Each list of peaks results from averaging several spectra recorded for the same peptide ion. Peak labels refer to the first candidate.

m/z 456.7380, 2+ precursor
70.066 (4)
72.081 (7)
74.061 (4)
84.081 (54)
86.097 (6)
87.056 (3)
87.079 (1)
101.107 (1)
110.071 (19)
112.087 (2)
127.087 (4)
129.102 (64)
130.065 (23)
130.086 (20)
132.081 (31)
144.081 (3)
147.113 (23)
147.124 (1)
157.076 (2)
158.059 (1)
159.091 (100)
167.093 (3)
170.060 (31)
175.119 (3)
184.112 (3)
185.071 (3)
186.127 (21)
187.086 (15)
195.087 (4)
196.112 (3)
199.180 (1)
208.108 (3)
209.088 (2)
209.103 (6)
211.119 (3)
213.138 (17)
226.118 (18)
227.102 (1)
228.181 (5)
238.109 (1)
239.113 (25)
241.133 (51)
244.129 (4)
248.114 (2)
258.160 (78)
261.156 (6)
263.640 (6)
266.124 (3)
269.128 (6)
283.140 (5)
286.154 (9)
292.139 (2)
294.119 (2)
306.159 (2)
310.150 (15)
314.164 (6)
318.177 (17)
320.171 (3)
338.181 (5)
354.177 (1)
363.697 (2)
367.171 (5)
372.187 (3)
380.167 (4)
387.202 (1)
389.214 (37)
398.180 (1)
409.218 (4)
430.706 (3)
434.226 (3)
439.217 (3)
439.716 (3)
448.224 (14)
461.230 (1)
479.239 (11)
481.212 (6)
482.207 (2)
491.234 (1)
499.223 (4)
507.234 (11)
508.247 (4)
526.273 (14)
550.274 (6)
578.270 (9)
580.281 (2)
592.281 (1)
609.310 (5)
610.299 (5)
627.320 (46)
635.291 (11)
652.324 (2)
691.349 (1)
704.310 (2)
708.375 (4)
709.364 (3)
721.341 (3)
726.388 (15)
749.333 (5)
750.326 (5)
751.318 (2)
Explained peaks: 72.081 [imm V], 74.061 [imm T], 84.081 [imm K-NH3], 87.056 [imm N], 101.107 [imm K], 110.071 [imm H], 129.102 [y_1-H2O], 130.086 [y_1-NH3], 147.113 [y_1], 159.091 [imm W], 209.103 [int HA], 211.119 [int TH-CO], 239.113 [int TH], 244.129 [y_2-NH3], 258.160 [a_2], 261.156 [y_2], 263.640 [y_5²⁺], 266.124 [int HAG], 286.154 [b_2], 292.139 [int THA-H2O], 310.150 [int THA], 314.164 [y_6²⁺], 318.177 [y_3], 320.171 [int VTH-H2O], 338.181 [int VTH], 363.697 [y_7²⁺], 367.171 [int THAG], 372.187 [y_4-NH3], 380.167 [int HAGN], 387.202 [b_3], 389.214 [y_4], 409.218 [int VTHA], 448.224 [parent-NH3²⁺], 526.273 [y_5], 609.310 [y_6-H2O], 610.299 [y_6-NH3], 627.320 [y_6], 652.324 [b_6], 708.375 [y_7-H2O], 709.364 [y_7-NH3], 726.388 [y_7], 749.333 [b_7-NH3]
Best match: WVTHAGNK - near certain, 99%
From protein: Endosialin (Cd248, Q91V98)
Location: 736-743
Taxon: Mus musculus
Residues whose order the peaks leave open: none

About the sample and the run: The sample was taken from Mus musculus. Fragmentation used: HCD.